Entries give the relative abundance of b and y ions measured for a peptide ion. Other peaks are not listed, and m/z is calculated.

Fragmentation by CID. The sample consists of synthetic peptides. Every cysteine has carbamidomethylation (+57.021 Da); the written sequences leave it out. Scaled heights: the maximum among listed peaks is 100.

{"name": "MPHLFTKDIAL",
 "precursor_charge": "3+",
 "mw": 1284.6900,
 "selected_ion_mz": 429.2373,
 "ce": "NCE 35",
 "peak_list": {"132.102": [4.8, "y1"],"203.139": [1.4, "y2"],"229.101": [1.2, "b2"],"240.125": [0.1, "b4++"],"280.176": [0.2, "y5++"],"313.660": [2.3, "b5++"],"316.223": [11.9, "y3"],"330.700": [0.6, "y6++"],"364.183": [0.8, "b6++"],"366.159": [1.9, "b3"],"404.234": [1.0, "y7++"],"460.776": [0.5, "y8++"],"479.243": [1.7, "b4"],"485.744": [1.7, "b8++"],"529.306": [3.7, "y9++"],"542.286": [5.3, "b9++"],"559.345": [1.3, "y5"],"577.805": [100.0, "b10++"],"577.832": [100.0, "y10++"],"626.312": [2.1, "b5"],"660.393": [3.4, "y6"],"727.360": [1.9, "b6"],"807.461": [1.0, "y7"],"855.455": [0.4, "b7"],"920.545": [0.7, "y8"],"970.482": [0.3, "b8"],"1057.604": [0.1, "y9"],"1083.566": [0.1, "b9"],"1154.603": [0.1, "b10"],"1154.657": [0.1, "y10"]}}

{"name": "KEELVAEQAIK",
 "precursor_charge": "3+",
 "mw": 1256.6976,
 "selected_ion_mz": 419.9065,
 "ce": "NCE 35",
 "peak_list": {"147.113": [13.7, "y1"],"166.121": [0.2, "y3++"],"194.097": [0.1, "b3++"],"230.150": [1.1, "y4++"],"250.639": [1.1, "b4++"],"258.145": [1.9, "b2"],"260.197": [11.0, "y2"],"294.671": [5.6, "y5++"],"300.174": [43.1, "b5++"],"330.190": [94.6, "y6++"],"331.234": [9.0, "y3"],"335.692": [27.3, "b6++"],"379.724": [11.0, "y7++"],"387.187": [3.3, "b3"],"400.213": [12.3, "b7++"],"436.266": [0.8, "y8++"],"459.293": [15.8, "y4"],"464.243": [8.6, "b8++"],"499.761": [16.8, "b9++"],"500.271": [100.0, "b4"],"556.303": [64.6, "b10++"],"565.309": [1.7, "y10++"],"588.335": [31.3, "y5"],"599.340": [64.7, "b5"],"659.372": [88.3, "y6"],"670.377": [7.5, "b6"],"758.441": [1.2, "y7"],"799.420": [1.1, "b7"],"871.525": [0.5, "y8"],"927.478": [0.1, "b8"],"998.515": [3.0, "b9"],"1000.567": [0.4, "y9"]}}

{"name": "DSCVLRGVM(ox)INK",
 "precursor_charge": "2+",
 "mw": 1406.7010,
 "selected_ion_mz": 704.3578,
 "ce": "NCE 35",
 "peak_list": {"203.066": [0.6, "b2"],"261.156": [17.6, "y2"],"339.186": [6.1, "y6++"],"363.097": [7.6, "b3"],"366.179": [0.8, "b6++"],"374.240": [8.9, "y3"],"417.237": [4.2, "y7++"],"444.224": [8.4, "b8++"],"462.165": [9.4, "b4"],"517.742": [7.3, "b9++"],"521.275": [16.1, "y4"],"523.313": [4.3, "y9++"],"574.284": [9.0, "b10++"],"575.249": [12.7, "b5"],"603.328": [20.4, "y10++"],"620.344": [9.2, "y5"],"631.305": [11.8, "b11++"],"646.844": [100.0, "y11++"],"677.365": [38.3, "y6"],"731.350": [22.7, "b6"],"788.372": [7.2, "b7"],"833.466": [21.5, "y7"],"887.440": [44.8, "b8"],"946.550": [15.5, "y8"],"1034.476": [31.8, "b9"],"1045.619": [5.3, "y9"],"1147.560": [31.7, "b10"],"1205.649": [1.4, "y10"],"1261.603": [25.1, "b11"]}}

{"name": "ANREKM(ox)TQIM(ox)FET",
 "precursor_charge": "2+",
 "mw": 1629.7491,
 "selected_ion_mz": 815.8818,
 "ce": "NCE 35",
 "peak_list": {"249.108": [0.2, "y2"],"342.188": [1.1, "b3"],"396.177": [0.6, "y3"],"424.208": [2.2, "b7++"],"471.231": [1.9, "b4"],"488.237": [0.6, "b8++"],"543.212": [1.3, "y4"],"544.779": [1.4, "b9++"],"599.326": [3.6, "b5"],"618.297": [4.3, "b10++"],"645.291": [0.2, "y10++"],"656.296": [1.1, "y5"],"691.831": [6.6, "b11++"],"723.342": [0.7, "y11++"],"746.361": [3.0, "b6"],"756.353": [19.9, "b12++"],"780.363": [0.2, "y12++"],"784.355": [100.0, "y6"],"847.409": [1.2, "b7"],"885.402": [0.8, "y7"],"975.468": [4.3, "b8"],"1032.438": [0.6, "y8"],"1088.552": [8.7, "b9"],"1160.533": [0.7, "y9"],"1235.587": [1.5, "b10"],"1289.575": [0.3, "y10"],"1382.656": [0.2, "b11"],"1445.676": [0.1, "y11"],"1511.698": [0.1, "b12"]}}

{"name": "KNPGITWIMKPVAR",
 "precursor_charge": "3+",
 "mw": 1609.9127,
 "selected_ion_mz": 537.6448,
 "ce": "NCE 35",
 "peak_list": {"173.116": [0.1, "y3++"],"175.119": [0.8, "y1"],"199.113": [0.6, "b4++"],"221.642": [0.4, "y4++"],"243.145": [2.8, "b2"],"246.156": [0.3, "y2"],"285.690": [0.7, "y5++"],"306.179": [0.3, "b6++"],"340.198": [0.2, "b3"],"345.224": [0.5, "y3"],"351.210": [1.4, "y6++"],"399.219": [0.5, "b7++"],"407.752": [1.2, "y7++"],"442.277": [14.0, "y4"],"455.761": [0.9, "b8++"],"500.792": [2.3, "y8++"],"510.303": [3.0, "b5"],"521.281": [1.1, "b9++"],"551.315": [3.1, "y9++"],"570.372": [4.1, "y5"],"585.329": [1.0, "b10++"],"607.858": [1.4, "y10++"],"611.351": [1.0, "b6"],"633.855": [0.2, "b11++"],"636.368": [4.0, "y11++"],"683.389": [1.5, "b12++"],"684.895": [100.0, "y12++"],"701.413": [7.3, "y6"],"718.908": [1.2, "b13++"],"741.916": [49.2, "y13++"],"797.430": [2.5, "b7"],"814.497": [2.8, "y7"],"910.515": [2.0, "b8"],"1000.576": [1.2, "y8"],"1041.555": [2.4, "b9"],"1101.624": [1.6, "y9"],"1169.650": [0.1, "b10"],"1214.708": [0.1, "y10"],"1271.729": [0.1, "y11"]}}

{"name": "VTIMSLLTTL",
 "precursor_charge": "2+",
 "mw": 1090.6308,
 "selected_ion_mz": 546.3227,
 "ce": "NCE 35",
 "peak_list": {"201.123": [1.4, "b2"],"233.150": [12.2, "y2"],"314.207": [3.4, "b3"],"334.197": [28.6, "y3"],"445.248": [12.6, "b4"],"447.281": [100.0, "y4"],"532.280": [12.4, "b5"],"560.365": [14.0, "y5"],"645.364": [96.6, "b6"],"647.397": [19.8, "y6"],"758.448": [40.4, "b7"],"778.438": [3.7, "y7"],"859.496": [9.1, "b8"],"891.522": [1.2, "y8"],"960.543": [5.1, "b9"],"992.570": [0.2, "y9"]}}

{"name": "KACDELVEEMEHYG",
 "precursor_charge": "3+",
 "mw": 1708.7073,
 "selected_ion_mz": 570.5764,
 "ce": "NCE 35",
 "peak_list": {"200.139": [0.7, "b2"],"238.102": [0.1, "b4++"],"239.103": [11.8, "y2"],"253.106": [0.3, "y4++"],"302.623": [1.9, "b5++"],"318.626": [6.7, "y5++"],"359.165": [9.5, "b6++"],"360.170": [2.8, "b3"],"376.162": [24.5, "y3"],"383.147": [12.8, "y6++"],"408.700": [36.2, "b7++"],"447.669": [33.3, "y7++"],"473.221": [28.7, "b8++"],"475.197": [4.4, "b4"],"497.203": [22.1, "y8++"],"505.204": [49.8, "y4"],"537.742": [57.0, "b9++"],"603.263": [22.9, "b10++"],"604.240": [14.5, "b5"],"618.266": [4.1, "y10++"],"636.245": [38.8, "y5"],"667.784": [37.5, "b11++"],"675.780": [0.5, "y11++"],"717.324": [53.5, "b6"],"736.313": [100.0, "b12++"],"755.795": [0.8, "y12++"],"765.287": [31.9, "y6"],"791.313": [2.2, "y13++"],"816.392": [43.8, "b7"],"817.845": [42.7, "b13++"],"894.330": [38.6, "y7"],"945.435": [11.4, "b8"],"993.398": [3.8, "y8"],"1074.477": [12.6, "b9"],"1106.482": [0.1, "y9"]}}

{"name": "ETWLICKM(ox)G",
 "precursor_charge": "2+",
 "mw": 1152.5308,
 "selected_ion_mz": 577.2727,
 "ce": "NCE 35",
 "peak_list": {"223.075": [4.8, "y2"],"231.098": [2.1, "b2"],"256.104": [0.6, "y4++"],"312.646": [0.4, "y5++"],"351.170": [12.2, "y3"],"369.188": [2.5, "y6++"],"417.177": [7.4, "b3"],"462.228": [17.4, "y7++"],"466.239": [5.3, "b7++"],"511.200": [100.0, "y4"],"530.261": [26.9, "b4"],"539.757": [26.4, "b8++"],"624.284": [59.0, "y5"],"643.345": [11.9, "b5"],"737.368": [19.1, "y6"],"803.376": [5.5, "b6"],"923.448": [10.2, "y7"],"931.471": [12.7, "b7"],"1024.495": [1.5, "y8"]}}

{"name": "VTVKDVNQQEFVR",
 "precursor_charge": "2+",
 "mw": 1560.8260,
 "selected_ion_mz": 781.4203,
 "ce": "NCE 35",
 "peak_list": {"274.187": [2.4, "y2"],"300.192": [0.6, "b3"],"321.695": [0.1, "b6++"],"421.256": [14.8, "y3"],"428.287": [3.2, "b4"],"460.733": [0.1, "y7++"],"510.267": [0.3, "y8++"],"543.314": [12.8, "b5"],"550.298": [12.7, "y4"],"571.296": [1.4, "b10++"],"631.828": [41.4, "y10++"],"642.382": [12.3, "b6"],"678.357": [19.5, "y5"],"681.362": [70.5, "y11++"],"694.364": [0.7, "b12++"],"731.886": [21.8, "y12++"],"756.425": [4.7, "b7"],"806.416": [17.4, "y6"],"884.484": [3.4, "b8"],"920.458": [63.4, "y7"],"1012.542": [2.7, "b9"],"1019.527": [42.7, "y8"],"1134.554": [100.0, "y9"],"1141.585": [5.7, "b10"],"1262.649": [15.3, "y10"],"1288.653": [2.2, "b11"],"1361.717": [4.6, "y11"],"1387.722": [5.6, "b12"],"1462.765": [0.2, "y12"]}}

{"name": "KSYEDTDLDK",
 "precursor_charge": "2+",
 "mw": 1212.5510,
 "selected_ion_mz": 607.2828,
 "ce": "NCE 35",
 "peak_list": {"216.134": [2.4, "b2"],"262.140": [8.5, "y2"],"296.153": [0.6, "y5++"],"312.137": [0.1, "b5++"],"375.224": [32.9, "y3"],"379.198": [1.6, "b3"],"418.188": [0.1, "y7++"],"490.251": [6.0, "y4"],"499.719": [2.1, "y8++"],"508.240": [5.9, "b4"],"534.230": [1.2, "b9++"],"543.235": [0.9, "y9++"],"591.298": [33.0, "y5"],"623.267": [18.8, "b5"],"706.325": [16.0, "y6"],"724.315": [1.6, "b6"],"835.368": [12.2, "y7"],"839.342": [43.3, "b7"],"952.426": [9.9, "b8"],"998.431": [35.6, "y8"],"1067.453": [38.4, "b9"],"1085.463": [100.0, "y9"]}}

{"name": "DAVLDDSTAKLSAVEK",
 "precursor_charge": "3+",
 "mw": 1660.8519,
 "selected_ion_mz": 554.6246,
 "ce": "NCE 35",
 "peak_list": {"187.071": [5.1, "b2"],"188.116": [0.5, "y3++"],"267.150": [0.4, "y5++"],"276.155": [0.2, "y2"],"286.140": [11.8, "b3"],"323.692": [0.1, "y6++"],"399.224": [3.2, "b4"],"423.258": [0.1, "y8++"],"446.261": [0.1, "y4"],"473.782": [0.2, "y9++"],"508.748": [0.4, "b10++"],"514.251": [0.6, "b5"],"517.298": [1.2, "y10++"],"533.293": [1.1, "y5"],"574.812": [1.3, "y11++"],"629.278": [0.4, "b6"],"632.325": [23.1, "y12++"],"646.377": [0.4, "y6"],"688.867": [100.0, "y13++"],"738.401": [41.6, "y14++"],"758.380": [0.2, "b15++"],"774.472": [0.2, "y7"],"888.395": [0.3, "b9"],"1016.490": [0.1, "b10"],"1033.589": [0.1, "y10"]}}

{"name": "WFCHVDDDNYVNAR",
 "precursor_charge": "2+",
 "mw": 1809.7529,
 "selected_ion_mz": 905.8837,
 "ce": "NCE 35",
 "peak_list": {"334.155": [3.7, "b2"],"360.199": [13.2, "y3"],"426.204": [3.6, "y7++"],"459.267": [14.5, "y4"],"494.186": [12.5, "b3"],"538.201": [2.1, "b8++"],"541.231": [3.8, "y9++"],"595.222": [10.3, "b9++"],"622.331": [13.1, "y5"],"631.245": [29.4, "b4"],"659.295": [27.3, "y11++"],"726.288": [5.1, "b11++"],"730.313": [61.2, "b5"],"736.374": [53.7, "y6"],"739.310": [52.9, "y12++"],"783.309": [42.1, "b12++"],"812.844": [8.5, "y13++"],"818.828": [10.6, "b13++"],"845.340": [31.9, "b6"],"851.401": [55.7, "y7"],"960.367": [21.0, "b7"],"966.428": [22.8, "y8"],"1075.394": [26.3, "b8"],"1081.454": [100.0, "y9"],"1180.523": [51.3, "y10"],"1189.437": [3.6, "b9"],"1317.582": [33.0, "y11"],"1352.500": [8.4, "b10"],"1451.568": [7.8, "b11"],"1477.612": [5.4, "y12"],"1565.611": [1.3, "b12"],"1636.649": [1.6, "b13"]}}

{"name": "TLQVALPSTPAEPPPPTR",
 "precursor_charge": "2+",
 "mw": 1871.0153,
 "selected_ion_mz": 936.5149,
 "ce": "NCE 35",
 "peak_list": {"276.167": [0.1, "y2"],"343.198": [1.3, "b3"],"373.219": [0.3, "y3"],"442.266": [1.7, "b4"],"470.272": [1.1, "y4"],"481.259": [0.6, "y9++"],"513.303": [5.9, "b5"],"567.325": [1.7, "y5"],"575.299": [0.1, "y11++"],"623.825": [1.2, "y12++"],"626.387": [26.2, "b6"],"664.378": [39.8, "y6"],"680.367": [1.8, "y13++"],"715.886": [0.5, "y14++"],"723.440": [1.3, "b7"],"765.420": [0.9, "y15++"],"793.420": [1.5, "y7"],"810.472": [1.6, "b8"],"829.449": [4.9, "y16++"],"864.457": [0.2, "y8"],"911.520": [11.7, "b9"],"961.510": [19.4, "y9"],"1062.558": [3.1, "y10"],"1079.609": [0.8, "b11"],"1149.590": [2.2, "y11"],"1208.652": [22.6, "b12"],"1246.643": [100.0, "y12"],"1305.705": [0.5, "b13"],"1359.727": [10.5, "y13"],"1402.758": [0.5, "b14"],"1430.764": [4.2, "y14"],"1499.810": [0.2, "b15"],"1529.832": [1.0, "y15"],"1657.891": [0.1, "y16"],"1697.911": [0.5, "b17"]}}

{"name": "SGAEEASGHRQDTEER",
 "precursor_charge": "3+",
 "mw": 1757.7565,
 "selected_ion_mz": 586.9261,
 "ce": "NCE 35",
 "peak_list": {"175.119": [1.9, "y1"],"216.098": [7.2, "b3"],"217.106": [0.6, "y3++"],"304.162": [18.4, "y2"],"325.143": [0.4, "y5++"],"345.140": [6.3, "b4"],"433.204": [2.2, "y3"],"467.223": [12.0, "y7++"],"474.183": [4.6, "b5"],"491.720": [6.0, "b10++"],"534.252": [17.2, "y4"],"535.752": [12.5, "y8++"],"545.220": [5.3, "b6"],"555.750": [4.4, "b11++"],"564.263": [26.0, "y9++"],"607.779": [53.9, "y10++"],"613.263": [15.0, "b12++"],"632.252": [1.4, "b7"],"643.298": [81.3, "y11++"],"649.279": [3.1, "y5"],"663.787": [1.6, "b13++"],"689.274": [1.2, "b8"],"707.819": [100.0, "y12++"],"728.308": [16.7, "b14++"],"772.340": [68.4, "y13++"],"777.337": [5.0, "y6"],"792.830": [18.9, "b15++"],"807.859": [39.5, "y14++"],"826.333": [3.8, "b9"],"836.370": [12.1, "y15++"],"933.438": [0.3, "y7"],"982.434": [1.3, "b10"],"1110.492": [0.1, "b11"]}}